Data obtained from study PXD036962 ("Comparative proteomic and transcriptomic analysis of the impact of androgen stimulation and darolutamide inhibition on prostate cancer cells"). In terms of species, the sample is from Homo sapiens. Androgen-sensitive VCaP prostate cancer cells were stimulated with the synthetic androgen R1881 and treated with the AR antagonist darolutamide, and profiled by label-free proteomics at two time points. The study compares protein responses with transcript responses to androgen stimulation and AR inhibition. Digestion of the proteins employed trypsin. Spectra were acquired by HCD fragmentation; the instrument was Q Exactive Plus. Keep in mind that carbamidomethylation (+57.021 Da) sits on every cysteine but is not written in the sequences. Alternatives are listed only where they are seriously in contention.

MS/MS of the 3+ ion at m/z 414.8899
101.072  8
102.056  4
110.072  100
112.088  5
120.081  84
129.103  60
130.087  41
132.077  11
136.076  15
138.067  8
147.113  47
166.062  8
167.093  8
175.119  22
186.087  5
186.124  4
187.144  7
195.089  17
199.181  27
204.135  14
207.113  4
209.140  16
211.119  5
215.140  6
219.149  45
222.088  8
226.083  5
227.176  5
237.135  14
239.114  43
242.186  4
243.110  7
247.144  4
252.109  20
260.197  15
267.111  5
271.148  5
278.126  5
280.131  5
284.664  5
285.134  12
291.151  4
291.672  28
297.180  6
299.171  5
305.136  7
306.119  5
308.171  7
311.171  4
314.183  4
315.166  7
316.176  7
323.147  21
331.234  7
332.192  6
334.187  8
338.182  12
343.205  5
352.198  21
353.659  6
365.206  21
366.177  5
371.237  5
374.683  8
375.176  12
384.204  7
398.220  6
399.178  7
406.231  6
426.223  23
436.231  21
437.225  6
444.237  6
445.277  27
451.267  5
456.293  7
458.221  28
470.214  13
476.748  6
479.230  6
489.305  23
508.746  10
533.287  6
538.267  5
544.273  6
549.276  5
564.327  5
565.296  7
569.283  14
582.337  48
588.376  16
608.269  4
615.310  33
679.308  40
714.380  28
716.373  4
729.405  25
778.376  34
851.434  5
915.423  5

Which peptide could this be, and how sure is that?
* ILTHVAEM(+15.99)QGK, probability 99%

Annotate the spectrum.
{"imm. Q": 101.072, "imm. E": 102.056, "imm. H": 110.072, "y1-18": 129.103, "y1-17": 130.087, "y1": 147.113, "y2-18": 186.124, "a2": 199.181, "y2": 204.135, "b2": 227.176, "internal-HVA": 308.171, "y3-18": 314.183, "y3-17": 315.166, "y3": 332.192, "internal-LTH-18": 334.187, "internal-THV": 338.182, "internal-LTH": 352.198, "y8-64^2": 426.223, "internal-LTHV": 451.267, "y8^2": 458.221, "y9-64^2": 476.748, "y4": 479.230, "y9^2": 508.746, "y5-64": 544.273, "y5": 608.269, "y6-64": 615.310, "y6": 679.308, "y7-64": 714.380, "y7": 778.376, "y8-64": 851.434}

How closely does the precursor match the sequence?
Compared with the calculated m/z (414.8885), the error amounts to +3.3 ppm.

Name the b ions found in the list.
b2.

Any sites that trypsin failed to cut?
No missed cleavages.

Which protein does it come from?
SUN domain-containing protein 2 (SUN2, Q9UH99), residues 492 to 502.